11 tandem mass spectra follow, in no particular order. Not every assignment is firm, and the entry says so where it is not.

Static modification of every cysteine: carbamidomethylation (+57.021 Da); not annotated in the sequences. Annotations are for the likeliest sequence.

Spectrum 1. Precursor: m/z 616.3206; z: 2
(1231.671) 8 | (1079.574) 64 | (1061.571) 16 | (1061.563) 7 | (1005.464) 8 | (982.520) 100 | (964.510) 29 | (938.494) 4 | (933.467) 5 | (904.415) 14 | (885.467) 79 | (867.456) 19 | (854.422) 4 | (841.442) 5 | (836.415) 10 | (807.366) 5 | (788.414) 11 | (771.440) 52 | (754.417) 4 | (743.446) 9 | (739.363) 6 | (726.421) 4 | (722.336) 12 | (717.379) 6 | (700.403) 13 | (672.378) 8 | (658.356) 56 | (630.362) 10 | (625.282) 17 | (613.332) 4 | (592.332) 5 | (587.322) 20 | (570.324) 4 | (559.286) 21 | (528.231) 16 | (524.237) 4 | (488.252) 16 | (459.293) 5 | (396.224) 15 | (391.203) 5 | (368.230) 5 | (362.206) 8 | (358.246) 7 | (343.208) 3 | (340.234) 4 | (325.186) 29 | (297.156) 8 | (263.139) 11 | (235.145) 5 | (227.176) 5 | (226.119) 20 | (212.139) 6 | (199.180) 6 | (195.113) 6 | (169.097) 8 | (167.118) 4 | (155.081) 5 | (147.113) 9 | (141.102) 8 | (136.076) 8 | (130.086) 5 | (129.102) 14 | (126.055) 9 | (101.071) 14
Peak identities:
y8: 904.42
imm Y: 136.08
y9: 1005.46
a2: 199.18
b6: 717.38
y7: 807.37
b2: 227.18
b5-H2O: 570.32
y3: 343.21
Assignment: IITPYEGDAPR, fairly high
Explained intensity: 7%
Bonds covered: 5 of 10
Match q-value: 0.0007

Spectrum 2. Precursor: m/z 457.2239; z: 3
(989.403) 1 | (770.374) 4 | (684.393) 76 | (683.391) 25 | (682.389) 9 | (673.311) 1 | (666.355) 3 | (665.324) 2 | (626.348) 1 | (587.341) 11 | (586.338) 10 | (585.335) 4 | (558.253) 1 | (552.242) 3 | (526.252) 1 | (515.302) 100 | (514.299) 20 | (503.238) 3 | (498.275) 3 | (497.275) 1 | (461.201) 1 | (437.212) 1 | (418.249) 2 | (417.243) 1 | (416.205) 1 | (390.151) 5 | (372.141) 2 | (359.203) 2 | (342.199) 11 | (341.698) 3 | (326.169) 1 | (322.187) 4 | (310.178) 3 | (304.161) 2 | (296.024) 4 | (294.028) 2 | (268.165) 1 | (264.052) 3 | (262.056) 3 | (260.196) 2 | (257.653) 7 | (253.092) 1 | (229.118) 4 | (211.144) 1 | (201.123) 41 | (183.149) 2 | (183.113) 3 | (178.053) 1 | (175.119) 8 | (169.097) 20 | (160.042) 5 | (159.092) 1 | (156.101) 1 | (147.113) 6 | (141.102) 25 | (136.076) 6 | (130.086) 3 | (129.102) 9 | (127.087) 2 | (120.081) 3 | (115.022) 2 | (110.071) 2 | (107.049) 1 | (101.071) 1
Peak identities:
y1-H2O: 129.10
imm Y: 136.08
y1: 147.11
b3: 390.15
y6: 770.37
y2: 310.18
b4: 503.24
y1-NH3: 130.09
imm F: 120.08
b3-H2O: 372.14
imm H: 110.07
b2: 253.09
y5: 673.31
y4: 526.25
Assignment: DHHLPPFTDYK, fairly high
Explained intensity: 10%
Bonds covered: 8 of 10
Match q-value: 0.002

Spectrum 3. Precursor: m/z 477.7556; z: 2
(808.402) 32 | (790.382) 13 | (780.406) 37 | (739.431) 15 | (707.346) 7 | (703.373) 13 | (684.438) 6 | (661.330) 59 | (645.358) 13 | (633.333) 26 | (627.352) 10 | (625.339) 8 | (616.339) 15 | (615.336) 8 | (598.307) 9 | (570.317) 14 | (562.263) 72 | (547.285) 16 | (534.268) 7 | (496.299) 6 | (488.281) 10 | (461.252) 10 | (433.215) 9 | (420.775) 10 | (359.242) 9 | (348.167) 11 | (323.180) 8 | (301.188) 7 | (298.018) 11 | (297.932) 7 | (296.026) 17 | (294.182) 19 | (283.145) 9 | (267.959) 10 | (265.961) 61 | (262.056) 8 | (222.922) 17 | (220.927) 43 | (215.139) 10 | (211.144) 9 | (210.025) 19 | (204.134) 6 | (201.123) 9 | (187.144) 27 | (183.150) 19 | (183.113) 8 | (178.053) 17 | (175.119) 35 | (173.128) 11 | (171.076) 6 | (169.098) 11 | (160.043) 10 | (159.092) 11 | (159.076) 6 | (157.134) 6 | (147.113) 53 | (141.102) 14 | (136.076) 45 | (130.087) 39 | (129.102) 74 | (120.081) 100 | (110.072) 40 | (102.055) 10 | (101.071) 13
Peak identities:
imm F: 120.08
y1-H2O: 129.10
b4: 562.26
b5: 661.33
y1: 147.11
y1-NH3: 130.09
a6: 780.41
b6: 808.40
y5-H2O: 633.33
y2: 294.18
b6-H2O: 790.38
imm E: 102.06
b3: 433.22
a4: 534.27
Assignment: RFEEVFK, medium

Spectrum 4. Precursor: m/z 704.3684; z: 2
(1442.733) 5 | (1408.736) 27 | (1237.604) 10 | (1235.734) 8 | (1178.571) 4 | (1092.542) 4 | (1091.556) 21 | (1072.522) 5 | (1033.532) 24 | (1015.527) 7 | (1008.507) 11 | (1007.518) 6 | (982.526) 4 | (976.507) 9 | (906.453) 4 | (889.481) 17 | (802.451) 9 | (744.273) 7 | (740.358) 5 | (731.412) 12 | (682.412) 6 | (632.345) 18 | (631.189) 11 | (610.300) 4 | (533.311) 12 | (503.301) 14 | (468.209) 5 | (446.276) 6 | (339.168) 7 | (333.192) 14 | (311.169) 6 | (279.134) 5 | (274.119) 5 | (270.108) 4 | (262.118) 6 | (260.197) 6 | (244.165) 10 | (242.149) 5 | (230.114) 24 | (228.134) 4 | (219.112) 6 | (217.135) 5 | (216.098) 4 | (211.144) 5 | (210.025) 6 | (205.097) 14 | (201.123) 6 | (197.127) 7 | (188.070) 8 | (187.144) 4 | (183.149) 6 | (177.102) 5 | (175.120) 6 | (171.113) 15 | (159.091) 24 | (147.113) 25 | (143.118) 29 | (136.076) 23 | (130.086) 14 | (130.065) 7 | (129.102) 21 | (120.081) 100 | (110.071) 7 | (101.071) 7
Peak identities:
imm F: 120.08
a2: 143.12
y1: 147.11
imm W: 159.09
y10: 1033.53
y1-H2O: 129.10
y5: 632.35
y8: 889.48
b2: 171.11
internal-FG: 205.10
y1-NH3: 130.09
y2: 333.19
y4: 503.30
y6: 731.41
y12: 1237.60
y9: 976.51
y7: 802.45
y10-H2O: 1015.53
y3: 446.28
internal-FGG: 262.12
y11-H2O: 1072.52
internal-FG-CO: 177.10
y12-H2O^2+: 610.30
Assignment: GLFGGSSAVEGLWK, high
Explained intensity: 55%
Bonds covered: 11 of 13
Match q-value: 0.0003

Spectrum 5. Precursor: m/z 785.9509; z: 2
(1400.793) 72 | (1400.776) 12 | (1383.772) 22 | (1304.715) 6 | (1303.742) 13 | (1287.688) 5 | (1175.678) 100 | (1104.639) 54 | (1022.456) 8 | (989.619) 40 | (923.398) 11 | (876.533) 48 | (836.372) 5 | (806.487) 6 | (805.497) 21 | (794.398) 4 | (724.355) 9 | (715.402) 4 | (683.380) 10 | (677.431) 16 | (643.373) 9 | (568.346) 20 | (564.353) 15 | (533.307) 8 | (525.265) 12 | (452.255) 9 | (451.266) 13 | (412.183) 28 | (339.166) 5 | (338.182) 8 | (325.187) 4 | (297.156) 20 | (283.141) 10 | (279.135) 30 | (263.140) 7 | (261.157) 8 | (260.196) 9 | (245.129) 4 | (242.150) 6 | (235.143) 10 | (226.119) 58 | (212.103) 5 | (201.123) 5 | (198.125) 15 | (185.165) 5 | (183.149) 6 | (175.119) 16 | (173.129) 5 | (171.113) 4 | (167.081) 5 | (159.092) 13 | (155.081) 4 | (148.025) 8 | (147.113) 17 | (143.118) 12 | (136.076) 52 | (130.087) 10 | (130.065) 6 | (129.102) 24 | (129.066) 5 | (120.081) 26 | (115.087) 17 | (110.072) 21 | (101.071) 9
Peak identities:
y10: 1175.68
y12: 1400.79
internal-PQ: 226.12
y9: 1104.64
imm Y: 136.08
y7: 876.53
y8: 989.62
internal-PQAD: 412.18
y12-NH3: 1383.77
y6: 805.50
internal-PQA: 297.16
y1: 175.12
y5: 677.43
y4: 564.35
internal-PQ-CO: 198.13
y3: 451.27
y11: 1303.74
a2: 143.12
internal-PQADL: 525.27
y11-H2O^2+: 643.37
imm Q: 101.07
y2: 338.18
internal-QI: 242.15
b2: 171.11
Assignment: GLPQADLAQIILYR, high
Explained intensity: 63%
Bonds covered: 12 of 13
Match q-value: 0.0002

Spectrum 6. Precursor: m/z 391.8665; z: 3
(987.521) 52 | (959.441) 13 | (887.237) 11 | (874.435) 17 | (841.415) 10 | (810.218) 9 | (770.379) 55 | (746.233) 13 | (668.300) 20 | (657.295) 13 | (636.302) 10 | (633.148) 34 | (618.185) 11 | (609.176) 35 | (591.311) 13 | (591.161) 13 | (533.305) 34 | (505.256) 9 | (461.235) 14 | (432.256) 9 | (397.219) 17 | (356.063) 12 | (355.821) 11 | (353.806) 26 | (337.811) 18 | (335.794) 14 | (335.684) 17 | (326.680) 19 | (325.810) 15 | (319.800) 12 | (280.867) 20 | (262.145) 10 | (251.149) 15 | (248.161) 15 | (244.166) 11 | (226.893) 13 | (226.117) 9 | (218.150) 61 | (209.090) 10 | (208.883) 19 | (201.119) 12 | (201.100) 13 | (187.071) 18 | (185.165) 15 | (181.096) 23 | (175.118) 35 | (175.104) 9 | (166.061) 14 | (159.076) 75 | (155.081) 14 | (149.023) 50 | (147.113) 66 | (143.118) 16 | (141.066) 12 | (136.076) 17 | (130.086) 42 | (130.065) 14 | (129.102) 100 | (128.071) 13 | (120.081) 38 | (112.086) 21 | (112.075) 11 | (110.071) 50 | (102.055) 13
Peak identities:
y1-H2O: 129.10
a2: 159.08
y1: 147.11
y2: 218.15
b7: 770.38
y9: 987.52
y1-NH3: 130.09
imm R-NH3: 112.09
b2: 187.07
y8: 874.44
y5: 461.24
imm E: 102.06
b8: 841.42
Assignment: DALRQEGADAK, high
Explained intensity: 38%
Bonds covered: 7 of 10
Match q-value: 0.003

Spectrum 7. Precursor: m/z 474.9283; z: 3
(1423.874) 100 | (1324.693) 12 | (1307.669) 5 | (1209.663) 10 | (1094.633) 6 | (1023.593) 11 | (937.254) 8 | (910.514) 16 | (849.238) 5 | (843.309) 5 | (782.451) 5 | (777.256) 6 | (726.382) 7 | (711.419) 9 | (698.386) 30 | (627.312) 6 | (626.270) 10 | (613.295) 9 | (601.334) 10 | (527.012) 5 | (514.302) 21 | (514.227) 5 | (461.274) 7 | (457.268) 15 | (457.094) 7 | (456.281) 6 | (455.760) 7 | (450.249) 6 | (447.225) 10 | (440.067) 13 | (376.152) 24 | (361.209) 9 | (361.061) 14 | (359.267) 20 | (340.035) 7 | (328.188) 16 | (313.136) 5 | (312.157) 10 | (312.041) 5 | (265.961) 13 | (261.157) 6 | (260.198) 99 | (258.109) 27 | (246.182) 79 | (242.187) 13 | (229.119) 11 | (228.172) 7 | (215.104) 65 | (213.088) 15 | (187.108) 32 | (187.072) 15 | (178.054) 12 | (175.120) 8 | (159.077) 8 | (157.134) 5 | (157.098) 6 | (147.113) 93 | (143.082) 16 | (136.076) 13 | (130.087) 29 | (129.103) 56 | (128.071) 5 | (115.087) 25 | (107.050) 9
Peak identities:
y1: 147.11
y1-H2O: 129.10
y1-NH3: 130.09
b3: 258.11
a2: 115.09
b2: 143.08
y9: 910.51
y10: 1023.59
y6: 711.42
y9^2+: 455.76
y4: 461.27
y2: 261.16
y11: 1094.63
y7: 782.45
Assignment: AADAALGAAHITVNK, high
Explained intensity: 27%
Bonds covered: 10 of 14
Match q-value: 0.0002

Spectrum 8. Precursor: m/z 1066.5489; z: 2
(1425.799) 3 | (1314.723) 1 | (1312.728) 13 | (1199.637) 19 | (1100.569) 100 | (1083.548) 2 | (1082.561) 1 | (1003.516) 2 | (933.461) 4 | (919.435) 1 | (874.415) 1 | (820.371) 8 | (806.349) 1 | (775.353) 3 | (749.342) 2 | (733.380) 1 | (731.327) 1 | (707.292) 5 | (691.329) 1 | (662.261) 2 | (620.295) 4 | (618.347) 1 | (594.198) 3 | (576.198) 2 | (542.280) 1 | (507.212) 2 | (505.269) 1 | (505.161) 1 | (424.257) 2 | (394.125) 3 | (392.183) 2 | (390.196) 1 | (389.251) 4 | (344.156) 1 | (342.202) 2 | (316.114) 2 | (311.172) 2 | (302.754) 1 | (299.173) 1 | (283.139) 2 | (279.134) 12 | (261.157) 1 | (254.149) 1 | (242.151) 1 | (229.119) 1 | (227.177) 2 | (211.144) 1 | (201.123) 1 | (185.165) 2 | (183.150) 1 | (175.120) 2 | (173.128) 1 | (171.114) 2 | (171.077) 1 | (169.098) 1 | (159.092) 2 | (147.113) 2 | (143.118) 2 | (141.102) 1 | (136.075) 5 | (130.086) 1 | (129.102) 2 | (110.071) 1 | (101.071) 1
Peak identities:
y11: 1100.57
y12: 1199.64
y13: 1312.73
b7: 820.37
b6: 707.29
imm Y: 136.08
b8: 933.46
y3: 389.25
y14: 1425.80
b5: 594.20
internal-DYD: 394.13
y11-NH3: 1083.55
y10: 1003.52
internal-DYDL: 507.21
b3: 316.11
y1: 175.12
internal-VPGG: 311.17
internal-LL: 227.18
internal-YDL: 392.18
b5-H2O: 576.20
internal-DLL: 342.20
y11-H2O: 1082.56
internal-TV-CO: 173.13
internal-TV: 201.12
internal-YDLL: 505.27
internal-VPG: 254.15
y11-NH3^2+: 542.28
internal-DL: 229.12
Assignment: AEDYDLLLVPGGTVNADTLR, fairly high
Explained intensity: 75%
Bonds covered: 9 of 19
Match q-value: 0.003

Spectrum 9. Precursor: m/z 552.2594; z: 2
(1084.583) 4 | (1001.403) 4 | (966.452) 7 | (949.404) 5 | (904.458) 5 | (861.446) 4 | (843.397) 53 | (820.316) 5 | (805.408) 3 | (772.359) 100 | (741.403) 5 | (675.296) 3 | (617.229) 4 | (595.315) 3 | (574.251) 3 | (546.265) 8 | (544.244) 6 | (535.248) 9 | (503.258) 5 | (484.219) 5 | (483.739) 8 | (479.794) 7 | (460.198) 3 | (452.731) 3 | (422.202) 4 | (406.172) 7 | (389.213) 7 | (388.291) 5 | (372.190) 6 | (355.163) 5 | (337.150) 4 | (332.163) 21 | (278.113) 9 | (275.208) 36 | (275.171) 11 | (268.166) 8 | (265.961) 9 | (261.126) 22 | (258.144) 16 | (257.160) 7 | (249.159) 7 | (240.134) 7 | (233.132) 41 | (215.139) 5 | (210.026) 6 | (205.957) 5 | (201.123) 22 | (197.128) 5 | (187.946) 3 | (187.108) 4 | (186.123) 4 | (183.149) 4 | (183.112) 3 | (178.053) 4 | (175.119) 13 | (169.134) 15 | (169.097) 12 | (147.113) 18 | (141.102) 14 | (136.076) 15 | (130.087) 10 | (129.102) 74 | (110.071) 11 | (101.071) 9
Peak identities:
y6: 772.36
y7: 843.40
a2: 233.13
b2: 261.13
b3: 332.16
y1: 175.12
imm Q: 101.07
y4: 546.27
b3-CH4SO: 268.17
b2-CH4SO: 197.13
y7^2+: 422.20
Assignment: M(ox)IAPENQER, fairly high
Explained intensity: 38%
Bonds covered: 4 of 8
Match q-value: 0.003

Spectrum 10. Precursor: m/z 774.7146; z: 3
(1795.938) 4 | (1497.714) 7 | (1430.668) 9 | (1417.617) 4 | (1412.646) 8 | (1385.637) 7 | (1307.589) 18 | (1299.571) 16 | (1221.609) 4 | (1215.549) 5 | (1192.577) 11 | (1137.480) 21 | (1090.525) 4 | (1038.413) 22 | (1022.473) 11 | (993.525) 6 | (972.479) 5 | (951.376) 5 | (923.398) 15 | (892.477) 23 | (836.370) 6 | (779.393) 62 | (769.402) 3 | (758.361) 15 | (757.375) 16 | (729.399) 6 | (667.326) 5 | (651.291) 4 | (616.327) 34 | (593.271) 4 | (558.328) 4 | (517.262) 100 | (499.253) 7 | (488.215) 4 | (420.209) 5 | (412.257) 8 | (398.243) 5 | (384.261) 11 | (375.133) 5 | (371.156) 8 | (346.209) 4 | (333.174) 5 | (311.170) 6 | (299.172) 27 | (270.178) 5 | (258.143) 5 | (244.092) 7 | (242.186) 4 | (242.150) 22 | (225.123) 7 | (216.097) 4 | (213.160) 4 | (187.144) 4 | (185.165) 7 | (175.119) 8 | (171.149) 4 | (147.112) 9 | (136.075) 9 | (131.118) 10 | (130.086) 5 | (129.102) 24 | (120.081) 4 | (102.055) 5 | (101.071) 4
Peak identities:
y5: 517.26
y7: 779.39
y6: 616.33
y1-H2O: 129.10
y8: 892.48
imm Y: 136.08
y1: 147.11
b14: 1430.67
b14-H2O: 1412.65
internal-PSGE: 371.16
y5-H2O: 499.25
internal-NE: 244.09
b6: 729.40
y9: 993.53
y4: 420.21
y3: 333.17
internal-NEM: 375.13
imm E: 102.06
y2-H2O: 258.14
b9: 972.48
y1-NH3: 130.09
y12: 1221.61
internal-NT: 216.10
b2: 242.19
internal-NEML: 488.22
Assignment: IKNEMLGGEEGGNTLYVPSGEK, high
Explained intensity: 51%
Bonds covered: 12 of 21
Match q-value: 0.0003

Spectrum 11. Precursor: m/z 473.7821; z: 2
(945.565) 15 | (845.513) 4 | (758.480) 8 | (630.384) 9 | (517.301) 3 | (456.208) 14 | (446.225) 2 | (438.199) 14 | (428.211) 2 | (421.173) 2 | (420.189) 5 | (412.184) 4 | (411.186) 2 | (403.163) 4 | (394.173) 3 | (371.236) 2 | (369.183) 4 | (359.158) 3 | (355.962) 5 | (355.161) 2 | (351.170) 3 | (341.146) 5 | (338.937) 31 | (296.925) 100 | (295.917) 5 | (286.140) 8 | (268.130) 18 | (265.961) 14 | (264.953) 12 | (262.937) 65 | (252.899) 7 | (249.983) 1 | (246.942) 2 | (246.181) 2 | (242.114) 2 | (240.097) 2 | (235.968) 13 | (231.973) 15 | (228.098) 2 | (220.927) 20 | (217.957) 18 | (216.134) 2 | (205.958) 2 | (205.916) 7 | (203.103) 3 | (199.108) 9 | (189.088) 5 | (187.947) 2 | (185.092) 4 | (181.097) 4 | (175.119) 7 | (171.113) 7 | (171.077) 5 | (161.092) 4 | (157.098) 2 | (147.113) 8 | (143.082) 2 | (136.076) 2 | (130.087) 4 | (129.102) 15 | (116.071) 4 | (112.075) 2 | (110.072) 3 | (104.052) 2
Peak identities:
y1-H2O: 129.10
y5: 630.38
y6: 758.48
y1: 147.11
b2: 189.09
b2-H2O: 171.08
a2: 161.09
y1-NH3: 130.09
y7: 845.51
y4: 517.30
Assignment: TSKLEQLK, fairly high
Explained intensity: 12%
Bonds covered: 5 of 7
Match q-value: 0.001

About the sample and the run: The proteins were cleaved with trypsin. Multiply charged fragments may be listed at their singly charged m/z, since the data were charge-deconvoluted.